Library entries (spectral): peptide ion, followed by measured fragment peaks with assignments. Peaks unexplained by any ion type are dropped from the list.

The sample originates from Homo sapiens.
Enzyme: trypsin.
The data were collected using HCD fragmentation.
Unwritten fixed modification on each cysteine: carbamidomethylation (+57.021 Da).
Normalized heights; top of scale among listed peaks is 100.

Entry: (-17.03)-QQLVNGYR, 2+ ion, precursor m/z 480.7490
136.076;3.8(imm Y) 175.119;6.8(y1) 185.166;6.5(int LV-CO) 212.103;2.7(a2) 213.159;2.0(int LV) 223.071;1.8(b2-NH3) 240.098;22.9(b2) 296.148;2.1(y5-NH3 2+) 325.187;16.6(a3) 353.183;63.5(b3)
361.203;3.2(y6 2+) 395.204;24.7(y3) 424.255;8.5(a4) 452.251;6.9(b4) 492.223;8.6(y4-NH3) 509.248;100.0(y4) 591.290;3.6(y5-NH3) 608.318;37.5(y5) 721.399;18.3(y6)
Confidence: 99%

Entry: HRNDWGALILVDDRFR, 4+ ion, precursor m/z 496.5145
110.072;27.8(imm H) 120.081;7.4(imm F) 147.588;2.3(b2 2+) 159.092;65.9(imm W) 175.119;8.8(y1) 199.181;10.5(int LI-CO) 204.609;1.9(b3 2+) 227.176;9.3(int LI) 239.648;19.6(y3 2+) 242.150;4.8(int GAL)
262.123;68.6(b4 2+) 288.648;1.7(y4-NH3 2+) 294.167;2.3(b2) 297.161;100.0(y4 2+) 322.188;3.9(y2) 354.675;1.9(y5 2+) 355.162;13.4(b5 2+) 355.234;2.2(int GALI) 374.667;4.5(b6-H2O 2+) 382.893;1.8(y9 3+)
383.673;27.6(b6 2+) 404.209;11.9(y6 2+) 419.191;51.7(b7 2+) 460.751;54.5(y7 2+) 475.734;44.3(b8 2+) 478.290;7.6(y3) 492.011;2.1(parent-H2O 4+) 506.211;2.1(b4-NH3) 517.294;59.5(y8 2+) 523.238;28.8(b4)
532.276;12.8(b9 2+) 573.836;50.2(y9 2+) 588.818;7.4(b10 2+) 593.315;2.1(y4) 609.354;25.6(y10 2+) 615.996;4.9(y15 3+) 637.865;75.3(y11 2+) 695.866;7.6(b12 2+) 708.345;1.9(y5) 709.316;4.2(b5)
730.905;34.5(y12 2+) 766.340;11.5(b6) 790.388;6.8(y6-NH3) 807.411;1.9(y6) 809.381;4.8(a7) 837.377;24.4(b7) 903.467;4.7(y7-NH3) 950.461;13.1(b8) 1063.541;4.7(b9)
Confidence: 99%

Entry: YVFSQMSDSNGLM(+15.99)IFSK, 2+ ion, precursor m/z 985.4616
120.082;17.0(imm F) 129.103;4.3(y1-H2O) 130.087;3.8(y1-NH3) 136.076;40.9(imm Y) 147.114;22.4(y1) 216.099;5.8(int SQ) 234.146;67.5(y2) 235.109;7.4(int FS) 235.145;48.5(a2) 263.141;74.4(b2)
345.158;7.2(int FSQ-H2O) 363.167;18.3(int FSQ) 381.214;100.0(y3) 410.211;33.3(b3) 494.302;29.7(y4) 497.240;8.7(b4) 607.291;8.7(b5-H2O) 625.306;21.6(b5) 641.334;30.3(y5) 728.347;7.4(y13-H2O 2+)
737.343;5.5(y13 2+) 739.316;5.3(b6-NH3) 756.345;26.0(b6) 811.438;22.8(y7) 843.371;8.7(b7) 845.892;8.4(y15-NH3 2+) 854.395;45.4(y15 2+) 925.486;8.7(y8) 953.459;7.1(parent-CH4SO 2+) 958.414;8.8(b8)
976.464;19.9(parent-H2O 2+) 976.939;37.3(parent-NH3 2+) 1012.521;20.6(y9) 1127.550;30.4(y10) 1214.576;69.0(y11) 1345.616;67.8(y12) 1473.678;6.7(y13) 1560.706;26.3(y14) 1589.706;8.8(b14)
Confidence: 99%

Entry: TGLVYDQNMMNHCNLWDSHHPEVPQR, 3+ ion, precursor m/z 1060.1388
110.072;12.3(imm H) 159.077;5.4(b2) 175.119;24.5(y1) 185.165;2.8(int LV-CO) 213.160;3.2(int LV) 226.118;2.5(int PQ) 228.134;2.5(int NL) 244.166;4.2(a3) 272.161;78.7(b3) 343.234;15.4(a4)
344.145;2.4(int SHH-H2O) 362.158;2.5(int SHH) 371.229;17.1(b4) 383.204;3.7(y3-NH3) 400.231;31.1(y3) 431.730;10.8(y7 2+) 499.299;12.5(y4) 534.290;2.9(b5) 543.775;17.2(y9 2+) 601.290;4.9(y10 2+)
628.346;4.0(y5) 694.328;3.5(y11 2+) 725.395;100.0(y6) 862.460;24.5(y7) 887.910;7.7(y14 2+) 891.422;3.1(b8) 956.441;9.0(y15 2+) 969.755;4.9(y23 3+) 970.094;11.9(y23 3+ M+1) 1013.459;9.6(y16 2+)
1054.474;4.1(parent-NH3 3+) 1054.804;13.2(parent-NH3 3+ M+1) 1078.981;2.9(y17 2+) 1086.542;21.9(y9) 1144.494;5.1(y18 2+) 1144.995;13.7(y18 2+ M+1) 1201.533;5.1(y19 2+) 1219.008;4.1(b20-NH3 2+) 1227.516;3.7(b20 2+) 1257.044;5.1(y20-NH3 2+)
1265.540;4.8(y20 2+) 1314.559;3.1(y21-NH3 2+) 1323.064;12.6(y21 2+) 1396.088;3.5(y22-NH3 2+) 1396.585;11.1(y22-NH3 2+ M+1) 1404.593;15.8(b12) 1454.129;2.9(y23 2+)
Confidence: 99%